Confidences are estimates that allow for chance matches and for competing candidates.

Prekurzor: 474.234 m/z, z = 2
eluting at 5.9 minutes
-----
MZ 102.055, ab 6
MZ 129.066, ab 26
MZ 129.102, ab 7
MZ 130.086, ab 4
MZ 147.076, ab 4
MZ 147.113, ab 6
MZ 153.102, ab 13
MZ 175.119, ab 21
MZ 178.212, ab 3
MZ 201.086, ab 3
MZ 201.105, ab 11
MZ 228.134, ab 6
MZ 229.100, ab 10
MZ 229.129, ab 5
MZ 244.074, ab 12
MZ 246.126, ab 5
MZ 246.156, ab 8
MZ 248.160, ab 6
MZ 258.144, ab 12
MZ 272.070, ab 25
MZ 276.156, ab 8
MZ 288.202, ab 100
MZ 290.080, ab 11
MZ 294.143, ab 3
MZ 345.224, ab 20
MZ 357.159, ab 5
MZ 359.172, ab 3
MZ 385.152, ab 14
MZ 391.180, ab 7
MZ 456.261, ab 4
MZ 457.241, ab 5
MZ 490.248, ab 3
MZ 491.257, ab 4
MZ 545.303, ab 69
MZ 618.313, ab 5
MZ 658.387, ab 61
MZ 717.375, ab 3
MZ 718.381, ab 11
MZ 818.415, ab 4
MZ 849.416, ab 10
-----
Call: EC(cam)LAEVAR, probability 0.99
Theoretical neutral mass: 946.4542 Da
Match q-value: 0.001
Neutral mass: 946.453 Da
Order not shown by the fragments: A4-E5
Peak annotations: y5 at 545.303, y6 at 658.387, b2-H2O at 272.070, y1 at 175.119, y3 at 345.224, b3-H2O at 385.152, b2 at 290.080, y2 at 246.156, a1 at 102.055, y2-NH3 at 229.129, y4-NH3 at 457.241, y7 at 818.415, int(AE) at 201.086

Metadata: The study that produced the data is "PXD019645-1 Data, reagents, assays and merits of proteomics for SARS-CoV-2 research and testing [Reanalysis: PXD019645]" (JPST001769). Digestion enzyme: trypsin. Instrument used: Orbitrap Fusion Lumos.